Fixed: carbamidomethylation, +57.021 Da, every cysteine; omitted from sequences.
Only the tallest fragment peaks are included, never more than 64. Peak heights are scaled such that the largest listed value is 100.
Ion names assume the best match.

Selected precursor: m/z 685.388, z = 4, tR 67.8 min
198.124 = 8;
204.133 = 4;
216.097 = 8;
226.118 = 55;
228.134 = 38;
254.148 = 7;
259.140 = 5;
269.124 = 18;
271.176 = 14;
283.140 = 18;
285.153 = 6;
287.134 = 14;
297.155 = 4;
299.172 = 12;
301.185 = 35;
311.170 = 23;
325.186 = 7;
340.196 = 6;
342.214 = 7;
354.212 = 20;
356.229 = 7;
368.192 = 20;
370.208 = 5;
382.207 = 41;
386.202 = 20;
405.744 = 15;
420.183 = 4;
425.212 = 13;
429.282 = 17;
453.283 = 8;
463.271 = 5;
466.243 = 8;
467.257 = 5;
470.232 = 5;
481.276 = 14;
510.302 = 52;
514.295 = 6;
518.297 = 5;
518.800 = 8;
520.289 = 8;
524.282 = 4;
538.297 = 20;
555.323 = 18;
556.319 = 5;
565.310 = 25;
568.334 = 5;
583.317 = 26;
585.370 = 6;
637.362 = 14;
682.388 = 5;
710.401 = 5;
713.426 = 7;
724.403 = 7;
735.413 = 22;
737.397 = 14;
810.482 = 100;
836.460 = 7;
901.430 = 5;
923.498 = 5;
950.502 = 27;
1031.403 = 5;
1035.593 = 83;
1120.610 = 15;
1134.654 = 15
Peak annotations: internal PQ-CO at 198.124 | y2 at 204.133 | internal SAG at 216.097 | internal PQ at 226.118 | internal GLG at 228.134 | internal GVP at 254.148 | internal QPG at 283.140 | internal GLGG at 285.153 | internal SAGA at 287.134 | internal GAGL at 299.172 | y3 at 301.185 | internal GGVP at 311.170 | internal VPQ at 325.186 | a5 at 342.214 | internal AGVK at 356.229 | internal PGVGG at 368.192 | b5 at 370.208 | internal PGAGV at 382.207 | y9++ at 405.744 | y4 at 429.282 | b7-H2O at 466.243 | internal PGVGGL at 481.276 | internal PGAGVK at 510.302 | y11++ at 518.297 | a8 at 555.323 | b8-H2O at 565.310 | b8 at 583.317 | y6 at 585.370 | y8 at 713.426 | b10 at 737.397 | y9 at 810.482 | b11 at 836.460 | b13 at 950.502 | y11 at 1035.593 | b15 at 1120.610 | y12 at 1134.654
Top candidate: AGAGLGGVPGVGGLGVSAGAVVPQPGAGVKPGK
Confidence: highly likely, 90%
Modified residues: none | Calculated monoisotopic mass: 2737.5239 Da | Share of listed intensity explained: 75% | Taxon: Homo sapiens | Measured neutral mass: 2737.523 Da

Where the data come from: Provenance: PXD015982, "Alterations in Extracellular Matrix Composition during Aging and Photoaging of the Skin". Source species: Homo sapiens. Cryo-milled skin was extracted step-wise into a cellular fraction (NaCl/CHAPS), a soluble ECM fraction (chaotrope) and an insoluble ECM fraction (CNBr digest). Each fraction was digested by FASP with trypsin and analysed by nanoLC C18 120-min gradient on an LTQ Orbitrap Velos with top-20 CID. Sample conditions: material: skin, forearm (sun-exposed); extract: insoluble ECM fraction (CNBr digest). Digestion of the proteins employed trypsin. The measurements were made on LTQ Orbitrap Velos.